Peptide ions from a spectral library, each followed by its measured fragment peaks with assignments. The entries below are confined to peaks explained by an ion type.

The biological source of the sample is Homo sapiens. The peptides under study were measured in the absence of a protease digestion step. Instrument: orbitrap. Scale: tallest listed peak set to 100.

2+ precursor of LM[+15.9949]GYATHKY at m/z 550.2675
86.10 | 100 <imm(L/I)>; 110.07 | 20 <imm(H)>; 136.08 | 27 <imm(Y)>; 182.08 | 28 <y1>;
197.13 | 28 <b2-CH4SO>; 205.07 | 3 <int(M[+15.9949]G)>; 239.12 | 4 <int(TH)>; 261.13 | 25 <b2>;
266.16 | 22 <int(HK)>; 310.18 | 18 <y2>; 318.15 | 5 <b3>; 367.21 | 7 <int(THK)>;
368.13 | 6 <int(M[+15.9949]GY)>; 438.25 | 6 <int(ATHK)>; 447.24 | 18 <y3>; 473.22 | 2 <int(YATH)>;
518.27 | 2 <prec-CH4SO^2+>; 548.28 | 10 <y4>; 601.31 | 4 <y5-H2O>; 619.32 | 14 <y5>;
839.40 | 64 <y7>; 922.44 | 9 <y8-CH4SO>; 986.44 | 11 <y8>; 1099.53 | 6 <prec>
Reliability: 99%

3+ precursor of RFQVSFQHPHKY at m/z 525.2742
84.05 | 6 <imm(Q-NH3)>; 84.08 | 12 <imm(K-NH3)>; 101.07 | 6 <imm(Q)>; 110.07 | 26 <imm(H)>;
120.08 | 14 <imm(F)>; 136.08 | 100 <imm(Y)>; 182.08 | 20 <y1>; 207.13 | 4 <int(HP-CO)>;
235.12 | 14 <int(HP)>; 266.16 | 4 <int(HK)>; 304.18 | 2 <b2>; 310.18 | 6 <y2>;
363.22 | 5 <int(PHK)>; 432.24 | 8 <b3>; 447.24 | 3 <y3>; 503.31 | 2 <a4>;
531.31 | 4 <b4>; 544.29 | 5 <y4>; 600.33 | 4 <b5-H2O>; 618.34 | 8 <b5>;
737.41 | 4 <a6>; 765.40 | 5 <b6>; 865.47 | 5 <a7>; 893.46 | 8 <b7>;
1002.52 | 2 <a8>; 1030.52 | 5 <b8>
Reliability: 99%

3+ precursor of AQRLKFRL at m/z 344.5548
84.04 | 5 <imm(Q-NH3)>; 84.08 | 31 <imm(K-NH3)>; 86.10 | 55 <imm(L/I)>; 101.07 | 2 <imm(Q)>;
112.09 | 9 <imm(R-NH3)>; 120.08 | 17 <imm(F)>; 132.10 | 6 <y1>; 178.61 | 2 <b3^2+>;
183.08 | 9 <b2-NH3>; 200.10 | 8 <b2>; 271.18 | 3 <y2-NH3>; 285.17 | 5 <int(QR)>;
288.20 | 9 <y2>; 304.18 | 5 <int(FR)>; 339.18 | 3 <b3-NH3>; 356.20 | 36 <b3>;
408.26 | 3 <y6-NH3^2+>; 435.27 | 100 <y3>; 441.29 | 7 <a4>; 469.29 | 7 <b4>;
526.35 | 19 <int(QRLK)>; 546.34 | 4 <y4-NH3>; 563.37 | 33 <y4>; 597.38 | 5 <b5>;
676.45 | 16 <y5>; 832.55 | 26 <y6>; 943.59 | 46 <y7-NH3>; 960.61 | 89 <y7>;
1031.65 | 44 <prec>
Reliability: 99%

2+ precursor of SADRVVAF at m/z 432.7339
60.05 | 8 <a1>; 72.08 | 34 <imm(V)>; 120.08 | 69 <imm(F)>; 131.08 | 24 <a2>;
143.12 | 2 <int(VA-CO)>; 159.08 | 11 <b2>; 166.09 | 100 <y1>; 171.11 | 3 <int(VA)>;
228.18 | 1 <int(RV-CO)>; 237.12 | 28 <y2>; 256.18 | 2 <int(RV)>; 413.18 | 1 <b4-NH3>;
430.21 | 13 <b4>; 529.27 | 27 <b5>; 591.36 | 1 <y5>; 600.35 | 27 <a6>;
610.33 | 1 <b6-H2O>; 628.34 | 45 <b6>; 671.38 | 23 <a7>; 699.38 | 34 <b7>;
706.39 | 18 <y6>; 777.42 | 4 <y7>
Reliability: 99%

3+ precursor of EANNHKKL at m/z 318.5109
84.05 | 100 <imm(E-H2O)>; 84.08 | 31 <imm(K-NH3)>; 86.10 | 84 <imm(L/I)>; 87.06 | 17 <imm(N)>;
102.06 | 10 <a1>; 110.07 | 33 <imm(H)>; 132.10 | 18 <y1>; 183.08 | 21 <b2-H2O>;
260.20 | 9 <y2>; 297.12 | 4 <b3-H2O>; 320.20 | 5 <y5^2+>; 388.29 | 5 <y3>;
394.26 | 4 <int(HKK)>; 403.20 | 5 <b7-NH3^2+>; 411.72 | 6 <b7^2+>; 525.35 | 11 <y4>;
736.41 | 21 <y6-NH3>; 753.44 | 16 <y6>; 807.45 | 14 <y7-NH3>; 824.47 | 11 <y7>;
953.52 | 8 <prec>
Reliability: 99%